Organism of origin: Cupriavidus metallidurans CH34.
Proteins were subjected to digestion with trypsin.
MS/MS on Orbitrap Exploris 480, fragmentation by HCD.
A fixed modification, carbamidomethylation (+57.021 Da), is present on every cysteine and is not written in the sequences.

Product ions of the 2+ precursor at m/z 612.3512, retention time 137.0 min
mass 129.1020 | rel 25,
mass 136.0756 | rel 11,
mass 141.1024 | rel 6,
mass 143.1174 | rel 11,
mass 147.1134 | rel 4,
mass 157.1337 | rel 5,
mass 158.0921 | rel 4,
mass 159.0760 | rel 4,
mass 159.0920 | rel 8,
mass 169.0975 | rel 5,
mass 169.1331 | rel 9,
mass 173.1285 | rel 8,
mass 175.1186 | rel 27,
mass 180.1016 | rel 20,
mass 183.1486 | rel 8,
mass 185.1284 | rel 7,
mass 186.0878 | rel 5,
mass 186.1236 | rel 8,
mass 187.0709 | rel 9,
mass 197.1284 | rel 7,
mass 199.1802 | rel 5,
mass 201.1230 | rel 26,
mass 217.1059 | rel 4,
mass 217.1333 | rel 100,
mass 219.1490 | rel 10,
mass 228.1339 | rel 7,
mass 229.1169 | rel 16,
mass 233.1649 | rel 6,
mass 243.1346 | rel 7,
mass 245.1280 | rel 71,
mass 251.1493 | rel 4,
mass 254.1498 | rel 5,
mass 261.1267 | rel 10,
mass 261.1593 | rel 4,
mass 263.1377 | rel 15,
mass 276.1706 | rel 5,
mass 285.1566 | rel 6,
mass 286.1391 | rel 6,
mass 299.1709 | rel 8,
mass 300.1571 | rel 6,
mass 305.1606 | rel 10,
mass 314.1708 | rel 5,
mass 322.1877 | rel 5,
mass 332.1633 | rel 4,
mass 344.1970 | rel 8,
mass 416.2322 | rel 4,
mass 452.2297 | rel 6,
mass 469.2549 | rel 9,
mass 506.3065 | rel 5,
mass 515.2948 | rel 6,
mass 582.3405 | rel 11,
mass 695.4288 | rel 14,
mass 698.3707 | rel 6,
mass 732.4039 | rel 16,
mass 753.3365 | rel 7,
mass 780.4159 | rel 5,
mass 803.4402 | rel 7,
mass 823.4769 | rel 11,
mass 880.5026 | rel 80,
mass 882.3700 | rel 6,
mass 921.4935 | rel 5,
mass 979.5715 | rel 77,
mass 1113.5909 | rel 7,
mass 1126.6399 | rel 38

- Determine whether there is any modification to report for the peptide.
  Nope.

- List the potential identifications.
  1) PFVGQLIFFR | 0.99

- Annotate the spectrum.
  158.0921: y1-17, 175.1186: y1, 186.0878: GQ internal, 217.1333: a2, 233.1649: IF-28 internal, 245.1280: b2, 261.1593: IF internal, 285.1566: VGQ internal, 299.1709: GQL internal, 305.1606: y2-17, 322.1877: y2, 344.1970: b3, 452.2297: y3-17, 469.2549: y3, 582.3405: y4, 695.4288: y5, 823.4769: y6, 880.5026: y7, 979.5715: y8, 1126.6399: y9